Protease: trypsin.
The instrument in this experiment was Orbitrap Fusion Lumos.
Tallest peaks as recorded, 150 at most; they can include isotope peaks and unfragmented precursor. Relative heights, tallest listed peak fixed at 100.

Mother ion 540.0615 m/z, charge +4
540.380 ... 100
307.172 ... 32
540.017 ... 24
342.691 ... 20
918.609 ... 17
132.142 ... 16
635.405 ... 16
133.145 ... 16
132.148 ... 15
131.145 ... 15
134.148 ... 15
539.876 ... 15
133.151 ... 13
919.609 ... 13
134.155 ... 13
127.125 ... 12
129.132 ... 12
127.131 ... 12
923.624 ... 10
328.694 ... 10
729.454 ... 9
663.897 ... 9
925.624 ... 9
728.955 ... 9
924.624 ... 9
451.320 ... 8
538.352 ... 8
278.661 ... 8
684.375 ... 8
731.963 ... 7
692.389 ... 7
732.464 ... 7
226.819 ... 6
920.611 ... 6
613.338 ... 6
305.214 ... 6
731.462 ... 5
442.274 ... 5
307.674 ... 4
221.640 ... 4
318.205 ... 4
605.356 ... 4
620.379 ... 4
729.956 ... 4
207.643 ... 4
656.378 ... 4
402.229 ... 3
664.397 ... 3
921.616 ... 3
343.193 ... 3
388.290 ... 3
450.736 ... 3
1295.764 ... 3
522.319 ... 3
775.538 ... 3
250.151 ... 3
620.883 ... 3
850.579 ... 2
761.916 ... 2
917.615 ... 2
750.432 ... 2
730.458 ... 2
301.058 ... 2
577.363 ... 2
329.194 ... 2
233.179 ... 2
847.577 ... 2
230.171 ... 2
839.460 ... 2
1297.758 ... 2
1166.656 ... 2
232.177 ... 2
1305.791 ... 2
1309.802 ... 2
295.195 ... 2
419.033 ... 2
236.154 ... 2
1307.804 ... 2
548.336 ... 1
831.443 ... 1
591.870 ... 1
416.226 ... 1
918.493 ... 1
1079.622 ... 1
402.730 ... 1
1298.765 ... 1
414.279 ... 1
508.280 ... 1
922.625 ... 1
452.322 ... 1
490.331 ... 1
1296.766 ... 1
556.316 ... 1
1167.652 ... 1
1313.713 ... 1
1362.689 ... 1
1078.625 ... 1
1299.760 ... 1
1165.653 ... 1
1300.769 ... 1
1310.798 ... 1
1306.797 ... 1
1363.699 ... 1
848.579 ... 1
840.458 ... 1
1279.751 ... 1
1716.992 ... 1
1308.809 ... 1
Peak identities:
m/z 451.320: y1 +K(+304.21)
m/z 538.352: y2 +S
m/z 635.405: y3 +P
m/z 318.205: y3^2
m/z 750.432: y4 +D
m/z 591.870: y5^2 +K(+304.21)
m/z 620.379: y6^2 +G
m/z 663.897: y7^2 +S
m/z 442.274: b1 +(+304.21)-H
m/z 221.640: b1^2
m/z 250.151: b2^2 +G
m/z 556.316: b3 +G
m/z 278.661: b3^2
m/z 613.338: b4 +G
m/z 307.172: b4^2
m/z 684.375: b5 +A
m/z 342.691: b5^2
m/z 831.443: b6 +F
m/z 416.226: b6^2
m/z 761.916: b10^2
m/z 508.280: b10^3
m/z 450.736: b7-H2O^2
m/z 414.279: a1
m/z 656.378: a5
m/z 490.331: GK(+304.21) internal
m/z 548.336: K(+304.21)D internal
m/z 577.363: SGK(+304.21) internal
m/z 605.356: GK(+304.21)D internal
m/z 692.389: SGK(+304.21)D internal
m/z 305.214: intact tag
m/z 127.125: reporter
m/z 127.131: reporter
m/z 129.132: reporter
m/z 131.145: reporter
m/z 132.142: reporter
m/z 132.148: reporter
m/z 133.145: reporter
m/z 133.151: reporter
m/z 134.148: reporter
m/z 134.155: reporter
m/z 307.674: b4^2 isotope
m/z 343.193: b5^2 isotope
m/z 452.322: y1 isotope
m/z 620.883: y6^2 isotope
m/z 664.397: y7^2 isotope
Rank 1: (+304.21)-HGGGAFSGK(+304.21)DPSK(+304.21) (confidence 0.99)
Modified residues: a TMTpro tag on the N-terminus, a TMTpro tag on K9 and a TMTpro tag on K13
Calculated mass: 2156.2160 Da
Precursor mass error: +0.4 ppm
Bond coverage: 12 of 12
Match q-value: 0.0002
Protein match: S-adenosylmethionine synthase (metK, Q6MPK2)
Location: 258-270